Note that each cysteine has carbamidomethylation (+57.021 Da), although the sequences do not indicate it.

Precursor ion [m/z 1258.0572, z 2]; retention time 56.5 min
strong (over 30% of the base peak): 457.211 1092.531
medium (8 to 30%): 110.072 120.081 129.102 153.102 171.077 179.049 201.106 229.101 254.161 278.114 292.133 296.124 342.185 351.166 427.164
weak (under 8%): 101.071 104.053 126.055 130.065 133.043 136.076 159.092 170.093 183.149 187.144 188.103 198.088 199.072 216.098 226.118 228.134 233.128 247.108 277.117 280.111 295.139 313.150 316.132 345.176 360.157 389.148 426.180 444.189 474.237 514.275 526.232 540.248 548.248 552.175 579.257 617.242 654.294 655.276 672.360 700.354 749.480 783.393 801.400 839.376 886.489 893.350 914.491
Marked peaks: 179.049: y1 +C; 292.133: y2 +I; 579.257: y4 +WT; 839.376: y6 +PY; 1092.531: y8 +PR; 216.098: b2 +QS; 313.150: b3 +P; 444.189: b4 +M; 198.088: b2-H2O; 199.072: b2-NH3; 295.139: b3-H2O; 296.124: b3-NH3; 426.180: b4-H2O; 427.164: b4-NH3; 540.248: b5-NH3; 654.294: b6-H2O; 655.276: b6-NH3; 101.071: a1; 188.103: a2; 201.106: internal-PM-CO; 229.101: internal-PM; 254.161: internal-PR; 277.117: internal-FE; 316.132: internal-SPM; 342.185: internal-PML; 360.157: internal-MLD; 389.148: internal-LDC; 457.211: internal-PMLD; 514.275: internal-PRPY; 548.248: internal-PYWT; 552.175: internal-DCFE; 617.242: internal-PMLDC; 700.354: internal-PRPYW; 801.400: internal-PRPYWT; 104.053: M immonium; 120.081: F immonium; 133.043: C(cam) immonium; 136.076: Y immonium; 159.092: W immonium
Likeliest peptide: QSPMLDCFETVDPRPYWTIC (90%)
Bond coverage: 8 of 19; Neutral mass: 2514.100 Da; Stretches of unproven order: Q1-S2, L5-D12, P13-R14, P15-Y16, W17-T18

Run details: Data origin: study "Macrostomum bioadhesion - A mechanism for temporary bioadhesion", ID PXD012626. Species of origin: Macrostomum lignano. The sample: strain: DV1. The sample was digested using trypsin. Acquired on Q Exactive with HCD.